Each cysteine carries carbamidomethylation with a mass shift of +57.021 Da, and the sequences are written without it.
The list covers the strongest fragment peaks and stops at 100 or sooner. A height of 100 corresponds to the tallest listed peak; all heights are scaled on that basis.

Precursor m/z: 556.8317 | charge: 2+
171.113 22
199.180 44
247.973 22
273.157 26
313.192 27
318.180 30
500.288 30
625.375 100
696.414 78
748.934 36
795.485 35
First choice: IGFVAHLLSR
Estimated confidence: 99%
Backbone bonds with an ion: 5 of 9 | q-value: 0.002 | Order not shown by the fragments: H6-R10
Annotation: [(171.113, "b2"), (313.192, "y5++"), (318.180, "b3"), (500.288, "y9++"), (625.375, "y5"), (696.414, "y6"), (795.485, "y7")]

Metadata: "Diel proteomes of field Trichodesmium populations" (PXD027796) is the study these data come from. Conditions of this sample: organism: Trichodesmium; material: colonies of mixed morphology; setting: open ocean surface, subtropical Atlantic; extract: SDS protein extract, tryptic digest. Enzyme: trypsin. The experiment used Q Exactive HF as its mass spectrometer.